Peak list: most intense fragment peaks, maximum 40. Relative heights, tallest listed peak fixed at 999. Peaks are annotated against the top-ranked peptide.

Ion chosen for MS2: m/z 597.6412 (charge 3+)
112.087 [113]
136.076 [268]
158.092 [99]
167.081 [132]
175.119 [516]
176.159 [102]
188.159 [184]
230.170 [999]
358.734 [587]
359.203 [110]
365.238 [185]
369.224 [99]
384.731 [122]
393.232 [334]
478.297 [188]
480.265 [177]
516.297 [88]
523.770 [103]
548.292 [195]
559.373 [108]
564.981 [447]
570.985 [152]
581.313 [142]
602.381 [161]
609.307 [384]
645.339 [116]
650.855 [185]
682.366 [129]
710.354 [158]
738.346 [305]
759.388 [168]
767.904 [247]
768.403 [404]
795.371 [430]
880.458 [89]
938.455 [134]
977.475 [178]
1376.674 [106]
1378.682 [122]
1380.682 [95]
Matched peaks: y1 = 175.119, y4++ = 358.734, b1 = 393.232, b2 = 480.265, b3 = 609.307, b4 = 738.346, b5 = 795.371, y1-NH3 = 158.092, y3-NH3 = 602.381, y7-H3PO4++ = 478.297, y10-H2O = 1380.682, y10-H3PO4++ = 650.855, b7-H3PO4 = 977.475, a1 = 365.238, a3 = 581.313, a4 = 710.354, prec-H3PO4+++ = 564.981, Imm-R-NH3 = 112.087, Imm-Y = 136.076, intact tag = 230.170
Match: [+229.1629]-YSEEGLS[+79.9663]PSK[+229.1629]R [very strong, 98%]
Mods: a TMT 6/10/11-plex tag on the N-terminus, phosphorylation on S7 and a TMT 6/10/11-plex tag on K10 | Formula: C69[13C]8H126N17[15N]2O27P | Monoisotopic mass: 1789.9017 Da | Matched intensity: 67% | Bonds covered: 7 of 10 | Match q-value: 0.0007 | From protein: Bromodomain adjacent to zinc finger domain protein 2A (BAZ2A, Q9UIF9) | Taxon: Homo sapiens | Residues the ladder does not order: L6-S7, P8-K10

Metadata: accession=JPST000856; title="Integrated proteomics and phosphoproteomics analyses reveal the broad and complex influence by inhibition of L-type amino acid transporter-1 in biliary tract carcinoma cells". The sample was sourced from Homo sapiens. Sample conditions: strain: KKU-213; material: biliary tract cancer cells; extract: IMAC phosphopeptide enrichment. Proteins were subjected to digestion with trypsin. Note that the instrument was Q Exactive.